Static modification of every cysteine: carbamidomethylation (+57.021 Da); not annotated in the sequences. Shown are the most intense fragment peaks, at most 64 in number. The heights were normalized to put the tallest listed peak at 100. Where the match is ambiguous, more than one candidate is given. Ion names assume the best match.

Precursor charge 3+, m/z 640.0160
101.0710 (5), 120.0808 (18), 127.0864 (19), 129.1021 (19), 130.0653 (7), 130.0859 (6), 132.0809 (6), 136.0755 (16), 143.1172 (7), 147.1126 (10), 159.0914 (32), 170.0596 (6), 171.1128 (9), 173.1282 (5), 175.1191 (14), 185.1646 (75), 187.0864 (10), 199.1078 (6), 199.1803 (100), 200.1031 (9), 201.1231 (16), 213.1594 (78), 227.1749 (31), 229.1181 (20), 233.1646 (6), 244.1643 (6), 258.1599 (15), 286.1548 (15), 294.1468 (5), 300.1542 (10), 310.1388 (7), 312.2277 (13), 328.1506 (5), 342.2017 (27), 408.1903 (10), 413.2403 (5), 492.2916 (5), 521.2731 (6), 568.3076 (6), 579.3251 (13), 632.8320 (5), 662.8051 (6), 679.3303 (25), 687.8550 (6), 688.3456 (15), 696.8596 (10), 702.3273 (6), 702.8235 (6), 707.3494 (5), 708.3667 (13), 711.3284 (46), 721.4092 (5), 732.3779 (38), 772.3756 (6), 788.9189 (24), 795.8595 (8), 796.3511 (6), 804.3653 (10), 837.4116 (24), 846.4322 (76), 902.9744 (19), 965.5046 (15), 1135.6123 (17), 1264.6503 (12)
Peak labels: y1 = 175.1191, y4 = 492.2916, y5 = 579.3251, y6 = 708.3667, y7 = 837.4116, y8 = 965.5046, y10 = 1135.6123, y10²⁺ = 568.3076, y11 = 1264.6503, y11²⁺ = 632.8320, y12²⁺ = 696.8596, y13²⁺ = 732.3779, y14²⁺ = 788.9189, y15²⁺ = 846.4322, y16²⁺ = 902.9744, b2 = 227.1749, b3 = 342.2017, y12-H2O²⁺ = 687.8550, y12-NH3²⁺ = 688.3456, a2 = 199.1803, internal-GL-CO = 143.1172, internal-GL = 171.1128, internal-AQ = 200.1031, internal-LD-CO = 201.1231, internal-LD = 229.1181, internal-DLA = 300.1542, internal-LDLA = 413.2403, imm. Q = 101.0710, imm. F = 120.0808
Peptide: LLDLAQEGLKEESGFLR [near certain]
Elemental formula: C85H140N22O28; Calculated monoisotopic mass: 1917.0207 Da; Error: +2.8 ppm; Matched intensity: 53%; Backbone bonds with an ion: 13 of 16; Precursor neutral mass: 1917.026 Da; Order taken from the database: G8-L9, G14-L16

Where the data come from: Organism of origin: Homo sapiens. The enzyme used for digestion was trypsin. Note that fragmentation was by HCD.